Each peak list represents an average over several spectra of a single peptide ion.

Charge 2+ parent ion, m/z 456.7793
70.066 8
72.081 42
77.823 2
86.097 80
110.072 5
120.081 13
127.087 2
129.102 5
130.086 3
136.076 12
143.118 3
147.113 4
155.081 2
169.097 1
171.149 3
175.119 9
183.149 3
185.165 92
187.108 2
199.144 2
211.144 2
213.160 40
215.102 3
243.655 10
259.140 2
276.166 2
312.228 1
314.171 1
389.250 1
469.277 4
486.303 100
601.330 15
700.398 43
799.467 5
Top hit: LVVDPITR (very high, 99%)
PTMs: none
Chemical formula: C41H73N11O12
Explained intensity: 90%
Cleavages seen: 7 of 7
Source protein: Hydrogenase-1 large chain (hyaB, P0ACD8)
Residues: 19-26
Taxon: Escherichia coli
Assignments:
175.12 y1
276.17 y2
389.25 y3
486.30 y4
243.66 y4 2+
601.33 y5
700.40 y6
799.47 y7
213.16 b2
312.23 b3
259.14 y2-NH3
469.28 y4-NH3
185.17 a2
171.15 internal VV-CO
183.15 internal PI-CO
187.11 internal VD-CO
199.14 internal VV
211.14 internal PI
215.10 internal VD
314.17 internal VVD
70.07 imm. P
72.08 imm. V
86.10 imm. L/I

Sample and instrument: The specimen is from Escherichia coli. Fragmented using HCD.